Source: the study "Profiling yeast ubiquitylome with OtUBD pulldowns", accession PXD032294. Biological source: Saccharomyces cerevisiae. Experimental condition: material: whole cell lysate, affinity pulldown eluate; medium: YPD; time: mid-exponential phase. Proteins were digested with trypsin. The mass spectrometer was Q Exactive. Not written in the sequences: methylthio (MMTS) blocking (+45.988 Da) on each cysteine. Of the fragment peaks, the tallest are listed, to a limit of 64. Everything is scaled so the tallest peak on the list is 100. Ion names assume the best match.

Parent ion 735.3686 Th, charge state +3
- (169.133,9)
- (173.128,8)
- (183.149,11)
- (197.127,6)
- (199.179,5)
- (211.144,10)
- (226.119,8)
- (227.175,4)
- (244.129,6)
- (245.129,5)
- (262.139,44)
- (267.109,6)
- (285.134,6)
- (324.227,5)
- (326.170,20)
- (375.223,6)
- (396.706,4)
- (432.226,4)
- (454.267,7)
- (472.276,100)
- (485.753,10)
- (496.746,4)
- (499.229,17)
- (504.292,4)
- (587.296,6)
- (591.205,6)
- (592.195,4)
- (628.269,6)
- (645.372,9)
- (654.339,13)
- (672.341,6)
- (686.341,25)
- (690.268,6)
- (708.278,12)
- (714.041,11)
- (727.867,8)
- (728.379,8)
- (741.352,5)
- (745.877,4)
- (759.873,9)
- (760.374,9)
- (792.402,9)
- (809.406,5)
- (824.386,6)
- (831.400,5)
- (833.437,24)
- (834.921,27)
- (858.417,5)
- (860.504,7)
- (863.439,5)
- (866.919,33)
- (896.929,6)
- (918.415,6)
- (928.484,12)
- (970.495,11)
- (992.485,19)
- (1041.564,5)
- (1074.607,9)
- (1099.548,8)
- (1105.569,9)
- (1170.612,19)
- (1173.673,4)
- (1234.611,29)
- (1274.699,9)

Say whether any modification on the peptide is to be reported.
Affirmative: oxidation on M6.

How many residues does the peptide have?
It contains 18 residues.

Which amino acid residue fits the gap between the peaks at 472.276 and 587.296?
Gap of 115.020 observed, consistent with residue mass 115.027 for aspartate (D).

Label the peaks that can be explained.
262.139: y2+ | 375.223: y3+ | 472.276: y4+ | 587.296: y5+ | 833.437: y7+ | 970.495: y8+ | 485.753: y8++ | 1099.548: y9+ | 645.372: b5+ | 792.402: b6+ | 396.706: b6++ | 863.439: b7+ | 432.226: b7++ | 992.485: b8+ | 496.746: b8++ | 1105.569: b9+ | 1234.611: b10+ | 686.341: b11++ | 759.873: b12++ | 809.406: b13++ | 866.919: b14++ | 244.129: y2-H2O+ | 454.267: y4-H2O+ | 928.484: b8-CH4SO+ | 1041.564: b9-CH4SO+ | 1170.612: b10-CH4SO+ | 714.041: precursor-CH4SO+++ | 183.149: PL-CO internal | 211.144: PL internal | 267.109: EH internal | 285.134: HF internal | 326.170: DPL internal | 499.229: HFVD internal | 760.374: b12++ isotope

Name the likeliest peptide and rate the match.
VREFLM(+15.99)AEIEHFVDPLDK
Chance of being right: 90%

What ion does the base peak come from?
For m/z 472.276, the assignment is y4+: the last 4 residues (PLDK), charge 1+.

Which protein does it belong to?
Glycine--tRNA ligase 1, mitochondrial (GRS1, P38088), residues 295 to 312.

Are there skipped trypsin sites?
1 found, after R2.